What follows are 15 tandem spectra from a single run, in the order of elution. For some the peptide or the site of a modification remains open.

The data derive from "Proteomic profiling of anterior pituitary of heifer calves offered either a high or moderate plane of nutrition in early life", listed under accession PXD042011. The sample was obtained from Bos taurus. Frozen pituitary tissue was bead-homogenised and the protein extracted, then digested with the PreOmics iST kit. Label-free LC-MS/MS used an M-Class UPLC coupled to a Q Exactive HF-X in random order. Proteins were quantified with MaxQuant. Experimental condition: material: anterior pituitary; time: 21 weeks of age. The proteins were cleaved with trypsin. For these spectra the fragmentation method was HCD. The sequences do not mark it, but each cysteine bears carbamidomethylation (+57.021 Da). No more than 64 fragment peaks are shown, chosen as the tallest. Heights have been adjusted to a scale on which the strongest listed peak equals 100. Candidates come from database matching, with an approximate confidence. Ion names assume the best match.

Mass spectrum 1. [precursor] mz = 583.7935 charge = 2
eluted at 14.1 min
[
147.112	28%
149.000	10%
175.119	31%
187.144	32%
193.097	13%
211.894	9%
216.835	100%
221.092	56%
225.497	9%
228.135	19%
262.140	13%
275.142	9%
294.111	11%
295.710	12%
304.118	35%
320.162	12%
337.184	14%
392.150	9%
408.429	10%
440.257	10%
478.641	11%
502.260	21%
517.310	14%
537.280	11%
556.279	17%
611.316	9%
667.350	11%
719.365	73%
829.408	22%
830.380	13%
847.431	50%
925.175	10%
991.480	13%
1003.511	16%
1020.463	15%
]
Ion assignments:
* 147.112 = y1
* 262.140 = y2
* 517.310 = y4
* 719.365 = y6
* 847.431 = y7
* 1003.511 = y9
* 502.260 = y9(2+)
* 221.092 = b2
* 320.162 = b3
* 1020.463 = b9
* 829.408 = y7-18
* 193.097 = a2
* 228.135 = internal VQ
Top hit: YGVQSDRVDK
Match confidence: confident, 99%
Could also be: -
Mods: none | Calculated monoisotopic mass: 1165.5728 Da | Matched intensity: 47% | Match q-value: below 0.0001 | Protein: Src substrate cortactin (CTTN, Q1RMR3) | Residues whose order the peaks leave open: S5-D6, R7-V8

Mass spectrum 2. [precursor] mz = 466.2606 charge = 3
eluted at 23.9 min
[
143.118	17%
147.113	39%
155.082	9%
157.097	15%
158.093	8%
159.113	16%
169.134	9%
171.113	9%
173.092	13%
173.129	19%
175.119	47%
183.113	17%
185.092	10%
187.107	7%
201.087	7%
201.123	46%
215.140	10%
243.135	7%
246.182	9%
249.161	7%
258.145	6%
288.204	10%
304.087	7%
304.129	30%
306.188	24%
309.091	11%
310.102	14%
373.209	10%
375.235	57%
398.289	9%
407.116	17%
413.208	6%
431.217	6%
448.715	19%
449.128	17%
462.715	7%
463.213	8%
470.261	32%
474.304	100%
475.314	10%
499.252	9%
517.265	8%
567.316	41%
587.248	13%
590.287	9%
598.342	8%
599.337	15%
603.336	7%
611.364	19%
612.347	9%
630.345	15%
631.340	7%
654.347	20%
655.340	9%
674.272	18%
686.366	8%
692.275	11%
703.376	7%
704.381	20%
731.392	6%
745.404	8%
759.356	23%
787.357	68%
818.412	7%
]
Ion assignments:
* 147.113 = y1
* 373.209 = y3
* 187.107 = y3(2+)
* 470.261 = y4
* 567.316 = y5
* 654.347 = y6
* 517.265 = b5
* 630.345 = b6
* 258.145 = y2-18
* 183.113 = b2-17
* 499.252 = b5-18
Top hit: AKSETILSPPPEK
Match confidence: confident, 99%
Could also be: -
Mods: none | Calculated monoisotopic mass: 1395.7609 Da | Matched intensity: 19% | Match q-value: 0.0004 | Protein: Core histone macro-H2A (MACROH2A2, Q1LZ92) | Residues whose order the peaks leave open: A1-T5, P11-E12

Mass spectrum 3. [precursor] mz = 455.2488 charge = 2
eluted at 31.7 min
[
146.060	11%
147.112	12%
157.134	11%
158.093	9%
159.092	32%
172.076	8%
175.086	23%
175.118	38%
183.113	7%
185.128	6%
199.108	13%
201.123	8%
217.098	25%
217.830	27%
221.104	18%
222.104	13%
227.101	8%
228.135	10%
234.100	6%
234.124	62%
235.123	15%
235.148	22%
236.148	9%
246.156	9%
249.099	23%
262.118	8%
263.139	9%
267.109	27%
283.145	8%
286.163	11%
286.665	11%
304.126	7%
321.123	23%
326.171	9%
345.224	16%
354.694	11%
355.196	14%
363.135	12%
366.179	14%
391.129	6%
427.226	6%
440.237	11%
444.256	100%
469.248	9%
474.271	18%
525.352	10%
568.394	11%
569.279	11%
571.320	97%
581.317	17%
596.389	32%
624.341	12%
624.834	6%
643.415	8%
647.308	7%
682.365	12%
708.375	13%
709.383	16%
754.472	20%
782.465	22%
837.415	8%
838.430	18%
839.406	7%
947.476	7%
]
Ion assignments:
* 175.118 = y1
* 440.237 = y3
* 569.279 = y4
* 682.365 = y5
* 228.135 = b2
* 158.093 = y1-17
Top hit: NLIEHQR
Match confidence: tentative, 45%
Could also be: NLLEHQR, tentative, 45%
Mass alone cannot separate the I and L versions.

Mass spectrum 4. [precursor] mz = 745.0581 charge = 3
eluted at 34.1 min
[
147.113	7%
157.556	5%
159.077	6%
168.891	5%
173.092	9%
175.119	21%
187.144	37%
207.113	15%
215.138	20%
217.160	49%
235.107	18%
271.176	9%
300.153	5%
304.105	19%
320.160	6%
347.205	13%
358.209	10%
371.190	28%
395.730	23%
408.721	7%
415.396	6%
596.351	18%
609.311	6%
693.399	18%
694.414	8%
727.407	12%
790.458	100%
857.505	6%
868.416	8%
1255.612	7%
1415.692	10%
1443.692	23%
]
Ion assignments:
* 175.119 = y1
* 596.351 = y6
* 693.399 = y7
* 347.205 = y7(2+)
* 790.458 = y8
* 395.730 = y8(2+)
* 215.138 = b2
* 408.721 = b8(2+)
* 1443.692 = b15
* 371.190 = b4-18
* 187.144 = a2
* 159.077 = internal AS
Top hit: TLSSPSSRPSGEASVPPPPAVGR
Match confidence: fairly confident, 90%
Could also be: -
Mods: none | Calculated monoisotopic mass: 2232.1499 Da | Matched intensity: 59% | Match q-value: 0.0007 | Protein: Ataxin 2 like (ATXN2L, A0A3Q1MR95) | Residues whose order the peaks leave open: T1-L2, S3-R8, P9-V15, P18-G22

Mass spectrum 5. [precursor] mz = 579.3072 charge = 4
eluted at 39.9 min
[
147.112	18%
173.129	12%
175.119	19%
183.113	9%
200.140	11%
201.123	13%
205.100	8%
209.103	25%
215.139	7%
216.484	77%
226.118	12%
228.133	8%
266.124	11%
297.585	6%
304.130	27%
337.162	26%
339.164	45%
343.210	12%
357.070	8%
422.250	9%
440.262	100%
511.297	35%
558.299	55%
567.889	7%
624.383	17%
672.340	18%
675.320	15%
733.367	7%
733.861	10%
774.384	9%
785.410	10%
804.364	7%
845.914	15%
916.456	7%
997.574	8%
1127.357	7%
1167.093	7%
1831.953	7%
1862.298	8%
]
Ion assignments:
* 175.119 = y1
* 343.210 = y3
* 440.262 = y4
* 511.297 = y5
* 624.383 = y6
* 209.103 = b2
* 266.124 = b3
* 337.162 = b4
* 675.320 = b8
* 774.384 = b9
* 733.367 = b16(2+)
* 845.914 = b18(2+)
* 422.250 = y4-18
* 226.118 = internal PQ
* 339.164 = internal PSPG
* 733.861 = b16(2+) iso1
Top hit: AHGAPSPGVLGPHASEPQLAPPAR
Match confidence: fairly confident, 90%
Could also be: -
Mods: none | Calculated monoisotopic mass: 2313.1978 Da | Matched intensity: 51% | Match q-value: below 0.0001 | Protein: non-specific serine/threonine protein kinase (PAK4, A0AAF6DLY7) | Residues whose order the peaks leave open: A1-H2, P5-G8, L10-E16, P17-Q18, P22-A23

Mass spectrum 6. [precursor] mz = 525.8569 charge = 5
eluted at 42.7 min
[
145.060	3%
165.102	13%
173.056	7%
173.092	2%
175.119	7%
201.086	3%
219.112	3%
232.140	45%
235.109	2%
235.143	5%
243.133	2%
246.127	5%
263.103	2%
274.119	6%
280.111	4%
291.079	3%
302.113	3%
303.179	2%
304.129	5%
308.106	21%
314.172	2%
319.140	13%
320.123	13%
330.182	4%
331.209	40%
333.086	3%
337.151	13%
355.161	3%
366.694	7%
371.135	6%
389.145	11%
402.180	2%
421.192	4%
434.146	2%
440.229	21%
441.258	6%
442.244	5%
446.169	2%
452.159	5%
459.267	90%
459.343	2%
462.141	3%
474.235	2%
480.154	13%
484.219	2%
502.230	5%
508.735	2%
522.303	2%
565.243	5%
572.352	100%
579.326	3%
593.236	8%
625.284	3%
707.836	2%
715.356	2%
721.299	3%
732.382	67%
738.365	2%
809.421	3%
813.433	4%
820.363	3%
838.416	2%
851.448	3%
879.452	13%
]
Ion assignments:
* 175.119 = y1
* 232.140 = y2
* 303.179 = y3
* 579.326 = y5
* 813.433 = y7
* 707.836 = b13(2+)
* 235.143 = a2
Top hit: VYMGHGGKPWVSDFNHPHYLAGR
Match confidence: fairly confident, 90%
Could also be: -
Mods: none | Calculated monoisotopic mass: 2624.2495 Da | Matched intensity: 10% | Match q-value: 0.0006 | Protein: Cytosolic non-specific dipeptidase (CNDP2, Q3ZC84) | Residues whose order the peaks leave open: V1-D13, F14-H16, P17-H18, Y19-L20
Another precursor seems to contribute: GDFCIQVGR (2+), giving b2 173.056, b3 320.123, y3 331.209, y4 459.267, b4 480.154, y5 572.352, b5 593.236, b6 721.299, y6 732.382, b7 820.363, y7 879.452

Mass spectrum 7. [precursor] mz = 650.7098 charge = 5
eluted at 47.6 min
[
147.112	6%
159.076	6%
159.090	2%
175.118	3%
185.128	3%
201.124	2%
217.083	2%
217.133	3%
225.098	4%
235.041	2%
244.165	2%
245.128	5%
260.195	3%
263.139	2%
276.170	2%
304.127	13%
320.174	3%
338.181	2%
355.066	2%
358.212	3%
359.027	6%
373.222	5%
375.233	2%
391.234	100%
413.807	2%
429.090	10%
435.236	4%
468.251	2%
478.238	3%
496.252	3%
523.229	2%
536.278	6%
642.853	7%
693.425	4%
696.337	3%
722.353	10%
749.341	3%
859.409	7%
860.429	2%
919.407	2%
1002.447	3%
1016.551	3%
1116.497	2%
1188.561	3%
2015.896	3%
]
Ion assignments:
* 175.118 = y1
* 338.181 = y2
* 435.236 = y3
* 536.278 = y4
* 722.353 = y5
* 859.409 = y6
* 1188.561 = y9
* 159.076 = b2
* 496.252 = b5
* 478.238 = b5-18
* 244.165 = a3
* 468.251 = a5
* 159.090 = W immonium
Top hit: SALSHPGGSSHPPDLGTSSSTTSEIHWTPYR
Match confidence: fairly confident, 90%
Could also be: -
Mods: none | Calculated monoisotopic mass: 3248.5123 Da | Matched intensity: 20% | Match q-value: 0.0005 | Protein: Vinexin (SORBS3, A0A3Q1M0U3) | Residues whose order the peaks leave open: S1-A2, L3-H5, P6-T22, S23-I25

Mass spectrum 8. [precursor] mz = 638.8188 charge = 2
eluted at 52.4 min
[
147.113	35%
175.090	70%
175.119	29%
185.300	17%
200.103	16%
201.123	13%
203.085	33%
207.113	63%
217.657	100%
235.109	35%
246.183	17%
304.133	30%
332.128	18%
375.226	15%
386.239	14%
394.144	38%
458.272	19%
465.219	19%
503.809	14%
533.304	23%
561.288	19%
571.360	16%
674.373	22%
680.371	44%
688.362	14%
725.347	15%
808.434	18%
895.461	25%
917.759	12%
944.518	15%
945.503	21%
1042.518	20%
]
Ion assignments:
* 175.119 = y1
* 533.304 = y5
* 680.371 = y6
* 808.434 = y7
* 895.461 = y8
* 1042.518 = y9
* 235.109 = b2
* 458.272 = y4-18
* 207.113 = a2
Top hit: AYFSQFGTVTR
Match confidence: confident, 99%
Could also be: -
Mods: none | Calculated monoisotopic mass: 1275.6248 Da | Matched intensity: 32% | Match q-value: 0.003 | Protein: MKI67 FHA domain-interacting nucleolar phosphoprotein (NIFK, Q3SZM1) | Residues whose order the peaks leave open: A1-Y2, G7-T10

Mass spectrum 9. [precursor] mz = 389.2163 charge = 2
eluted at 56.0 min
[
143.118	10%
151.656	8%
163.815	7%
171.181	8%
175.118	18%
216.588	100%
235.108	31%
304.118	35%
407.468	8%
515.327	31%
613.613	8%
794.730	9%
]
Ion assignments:
* 175.118 = y1
* 235.108 = b2
Top hit: SFGPLTR
Match confidence: fairly confident, 85%
Could also be: -
Mods: none | Calculated monoisotopic mass: 776.4181 Da | Matched intensity: 18% | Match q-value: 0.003 | Protein: Ephrin type-B receptor 1 (EPHB1, F1MII5) | Residues whose order the peaks leave open: S1-F2, G3-T6

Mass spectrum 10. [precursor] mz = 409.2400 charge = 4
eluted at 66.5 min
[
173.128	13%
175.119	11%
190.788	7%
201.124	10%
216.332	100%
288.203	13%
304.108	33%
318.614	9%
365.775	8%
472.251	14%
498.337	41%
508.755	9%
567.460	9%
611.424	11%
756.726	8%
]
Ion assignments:
* 175.119 = y1
* 288.203 = y2
* 498.337 = y4
* 611.424 = y5
* 201.124 = b2
* 472.251 = b4
* 173.128 = a2
Top hit: SLRDLTAEHLPLLR
Match confidence: fairly confident, 90%
Could also be: -
Mods: none | Calculated monoisotopic mass: 1632.9311 Da | Matched intensity: 38% | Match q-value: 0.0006 | Protein: m7GpppX diphosphatase (DCPS, Q8MJJ7) | Residues whose order the peaks leave open: S1-L2, R3-D4, L5-H9, P11-L12

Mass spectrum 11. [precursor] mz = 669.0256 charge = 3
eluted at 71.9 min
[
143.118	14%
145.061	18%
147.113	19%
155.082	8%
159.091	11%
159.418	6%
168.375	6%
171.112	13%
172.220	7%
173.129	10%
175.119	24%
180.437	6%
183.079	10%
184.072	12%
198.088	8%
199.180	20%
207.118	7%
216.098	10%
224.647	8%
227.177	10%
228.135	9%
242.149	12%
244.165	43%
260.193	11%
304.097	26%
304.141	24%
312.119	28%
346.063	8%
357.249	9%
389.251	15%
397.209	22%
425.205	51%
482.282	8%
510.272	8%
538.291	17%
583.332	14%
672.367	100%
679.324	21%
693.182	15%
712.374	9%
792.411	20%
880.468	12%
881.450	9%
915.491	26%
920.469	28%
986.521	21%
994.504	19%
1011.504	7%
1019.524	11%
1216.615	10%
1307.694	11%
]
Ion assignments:
* 175.119 = y1
* 389.251 = y3
* 672.367 = y6
* 915.491 = y9
* 986.521 = y10
* 679.324 = b5
* 792.411 = b6
* 920.469 = b7
* 1019.524 = b8
* 510.272 = b8(2+)
* 1216.615 = b11-18
* 198.088 = internal AGS-18
* 216.098 = internal AGS
* 228.135 = internal VAG
* 159.091 = W immonium
Top hit: NHLQWLQVAGSVPADTLR
Match confidence: fairly confident, 90%
Could also be: -
Mods: none | Calculated monoisotopic mass: 2004.0541 Da | Matched intensity: 38% | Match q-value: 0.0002 | Protein: Hexosaminidase D (HEXD, A6QNR0) | Residues whose order the peaks leave open: N1-W5, G10-V12, P13-D15, T16-L17

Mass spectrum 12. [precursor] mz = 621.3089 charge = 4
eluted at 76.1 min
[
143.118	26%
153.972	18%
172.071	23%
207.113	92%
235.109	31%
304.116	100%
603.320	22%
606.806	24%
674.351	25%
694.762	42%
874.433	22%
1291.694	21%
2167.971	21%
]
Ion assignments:
* 603.320 = y5
* 674.351 = y6
* 874.433 = y8
* 235.109 = b2
* 207.113 = a2
* 172.071 = internal GN
Top hit: AYGNLGNTHYLLGSFAEATAFHK
Match confidence: tentative, 60%
Could also be: -

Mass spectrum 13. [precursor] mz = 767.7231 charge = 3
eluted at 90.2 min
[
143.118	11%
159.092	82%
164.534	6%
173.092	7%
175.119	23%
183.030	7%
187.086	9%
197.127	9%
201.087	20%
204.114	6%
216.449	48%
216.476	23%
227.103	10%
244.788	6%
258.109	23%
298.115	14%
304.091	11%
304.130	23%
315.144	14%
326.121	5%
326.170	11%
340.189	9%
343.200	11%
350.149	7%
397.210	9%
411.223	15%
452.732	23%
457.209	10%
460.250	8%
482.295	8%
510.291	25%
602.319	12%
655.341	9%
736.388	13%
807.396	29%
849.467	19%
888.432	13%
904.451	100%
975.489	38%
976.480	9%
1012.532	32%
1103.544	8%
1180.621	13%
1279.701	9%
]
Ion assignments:
* 175.119 = y1
* 460.250 = y4
* 807.396 = y7
* 904.451 = y8
* 452.732 = y8(2+)
* 975.489 = y9
* 1103.544 = y10
* 197.127 = b2
* 326.170 = b3
* 397.210 = b4
* 510.291 = b5
* 736.388 = b7
* 849.467 = b8
* 1012.532 = b9
* 482.295 = a5
* 173.092 = internal EA-28
* 201.087 = internal EA
* 227.103 = internal PE
* 315.144 = internal WQ
* 340.189 = internal IPE
* 350.149 = internal YW
* 411.223 = internal PEAI
* 159.092 = W immonium
Top hit: VPEAIPELYWQAPPSYLGDR
Match confidence: confident, 99%
Could also be: -
Mods: none | Calculated monoisotopic mass: 2300.1477 Da | Matched intensity: 65% | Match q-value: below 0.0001 | Protein: Laminin subunit alpha-5 (LAMA5, A0A3Q1MA79) | Residues whose order the peaks leave open: V1-P2, P6-E7, P14-Y16, L17-D19

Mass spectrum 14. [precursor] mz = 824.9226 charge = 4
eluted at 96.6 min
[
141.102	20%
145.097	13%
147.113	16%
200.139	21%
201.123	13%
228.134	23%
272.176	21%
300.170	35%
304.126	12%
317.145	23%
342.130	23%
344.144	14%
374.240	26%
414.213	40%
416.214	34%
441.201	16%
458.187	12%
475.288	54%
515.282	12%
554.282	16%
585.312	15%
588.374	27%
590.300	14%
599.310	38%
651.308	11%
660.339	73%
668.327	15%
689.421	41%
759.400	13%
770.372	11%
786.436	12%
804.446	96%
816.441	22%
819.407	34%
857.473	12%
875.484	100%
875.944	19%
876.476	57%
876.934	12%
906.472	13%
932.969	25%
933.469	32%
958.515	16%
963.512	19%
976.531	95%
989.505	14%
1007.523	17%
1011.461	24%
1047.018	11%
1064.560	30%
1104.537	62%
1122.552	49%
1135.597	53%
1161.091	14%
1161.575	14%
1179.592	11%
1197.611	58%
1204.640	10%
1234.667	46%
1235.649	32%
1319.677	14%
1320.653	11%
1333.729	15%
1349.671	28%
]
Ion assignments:
* 147.113 = y1
* 374.240 = y3
* 475.288 = y4
* 588.374 = y5
* 689.421 = y6
* 804.446 = y7
* 875.484 = y8
* 976.531 = y9
* 1204.640 = y11
* 1319.677 = y12
* 660.339 = y12(2+)
* 1197.611 = b11
* 599.310 = b11(2+)
* 819.407 = b15(2+)
* 875.944 = b16(2+)
* 932.969 = b17(2+)
* 989.505 = b18(2+)
* 1047.018 = b19(2+)
* 1104.537 = b20(2+)
* 1161.091 = b21(2+)
* 786.436 = y7-18
* 857.473 = y8-18
* 958.515 = y9-18
* 1320.653 = y24-18(2+)
* 1179.592 = b11-18
* 590.300 = b11-18(2+)
* 200.139 = internal LN-28
* 201.123 = internal SI
* 228.134 = internal LN
* 342.130 = internal PED
* 344.144 = internal EDV
* 441.201 = internal PEDV
* 458.187 = internal NLDD
* 554.282 = internal PEDVL
* 668.327 = internal PEDVLN
* 933.469 = b17(2+) iso1
Top hit: KKEPVGNDESIPEDVLNLDDLTADTLTNLK
Match confidence: confident, 99%
Could also be: -
Mods: none | Calculated monoisotopic mass: 3295.6671 Da | Matched intensity: 61% | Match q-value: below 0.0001 | Protein: Serine--tRNA ligase, cytoplasmic (SARS1, Q9GMB8) | Residues whose order the peaks leave open: K1-I11, P12-V15, N28-L29
Another precursor seems to contribute: TSQVVATFLDELAQK (2+), giving b3 317.145, b4 416.214, b5 515.282, y8 963.512, y9 1064.560, y10 1135.597, y11 1234.667, y12 1333.729

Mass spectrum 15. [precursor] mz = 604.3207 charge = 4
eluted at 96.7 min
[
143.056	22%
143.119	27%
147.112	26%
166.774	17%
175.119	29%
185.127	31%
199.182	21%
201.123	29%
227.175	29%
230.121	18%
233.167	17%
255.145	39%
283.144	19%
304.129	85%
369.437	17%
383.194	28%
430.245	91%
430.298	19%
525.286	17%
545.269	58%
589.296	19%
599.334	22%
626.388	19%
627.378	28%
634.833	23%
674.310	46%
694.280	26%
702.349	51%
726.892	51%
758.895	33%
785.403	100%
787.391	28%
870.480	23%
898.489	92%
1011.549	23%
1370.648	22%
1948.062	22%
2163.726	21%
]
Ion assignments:
* 175.119 = y1
* 430.245 = y4
* 545.269 = y5
* 674.310 = y6
* 787.391 = y7
* 702.349 = y12(2+)
* 758.895 = y13(2+)
* 599.334 = b5
* 785.403 = b7
* 898.489 = b8
* 255.145 = y2-17
* 726.892 = y13-64(2+)
* 185.127 = internal LA
* 199.182 = internal IL-28
* 227.175 = internal IL
Top hit: LKDLEEGILALM(ox)RELEDGTPR
Match confidence: fairly confident, 90%
Could also be: -
Mods: oxidation on M12 | Calculated monoisotopic mass: 2413.2523 Da | Matched intensity: 56% | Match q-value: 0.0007 | Residues whose order the peaks leave open: L1-E5, E6-G7, A10-E14, G18-P20